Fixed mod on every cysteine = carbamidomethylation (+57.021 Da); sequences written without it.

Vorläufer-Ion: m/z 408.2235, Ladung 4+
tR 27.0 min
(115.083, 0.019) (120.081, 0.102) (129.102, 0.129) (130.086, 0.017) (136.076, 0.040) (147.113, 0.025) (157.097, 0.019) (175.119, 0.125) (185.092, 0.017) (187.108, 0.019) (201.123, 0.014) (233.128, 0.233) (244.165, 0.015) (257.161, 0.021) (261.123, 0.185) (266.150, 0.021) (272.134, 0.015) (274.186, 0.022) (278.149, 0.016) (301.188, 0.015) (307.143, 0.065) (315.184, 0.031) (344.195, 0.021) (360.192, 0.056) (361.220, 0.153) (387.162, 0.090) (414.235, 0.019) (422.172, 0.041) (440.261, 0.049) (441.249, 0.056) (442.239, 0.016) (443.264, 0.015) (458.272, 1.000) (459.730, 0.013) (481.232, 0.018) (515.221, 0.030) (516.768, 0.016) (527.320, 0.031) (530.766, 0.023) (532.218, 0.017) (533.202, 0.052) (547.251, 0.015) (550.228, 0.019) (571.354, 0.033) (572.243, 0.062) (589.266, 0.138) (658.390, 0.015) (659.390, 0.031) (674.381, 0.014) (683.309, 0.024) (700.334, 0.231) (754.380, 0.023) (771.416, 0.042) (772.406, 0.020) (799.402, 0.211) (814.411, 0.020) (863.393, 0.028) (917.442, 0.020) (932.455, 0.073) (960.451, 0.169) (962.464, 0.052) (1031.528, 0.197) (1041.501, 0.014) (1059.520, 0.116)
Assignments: {"175.119": "y1 +R", "274.186": "y2 +V", "361.220": "y3 +S", "458.272": "y4 +P", "571.354": "y5 +L", "272.134": "b2 +RD", "387.162": "b3 +D", "515.221": "b4 +Q", "572.243": "b5 +G", "700.334": "b6 +K", "960.451": "b8 +PY", "1059.520": "b9 +V", "257.161": "y2-NH3", "344.195": "y3-NH3", "440.261": "y4-H2O", "441.249": "y4-NH3", "683.309": "b6-NH3", "1041.501": "b9-H2O", "932.455": "a8", "1031.528": "a9", "157.097": "PS-CO internal", "185.092": "PS internal", "187.108": "SV internal", "233.128": "PY-CO internal", "261.123": "PY internal", "360.192": "PYV internal", "136.076": "immonium Y"}
Candidate sequences:
1) RDDQGKPYVLPSVR | confident
Mods: none
Monoisotopic mass: 1628.8635 Da
Error: +0.9 ppm
Cleavages seen: 11 of 13
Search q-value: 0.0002
Protein: Aspartate aminotransferase (SMACR_08142, A0A8S8ZH96)
Location: 71-84
Specificity: one end was not made by the enzyme
Order not fixed by the main ion series: R1-D2, P7-Y8

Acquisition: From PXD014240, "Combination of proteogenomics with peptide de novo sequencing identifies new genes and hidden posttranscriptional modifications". Sampled organism(s): Sordaria macrospora. Recorded for this sample: strain: R19027 (wild type); genotype: wild type; genome: PRJNA391581; material: mycelium; time: 7 days; medium: BMM liquid medium; method: trypsin digestion, pH 8. Enzyme: trypsin.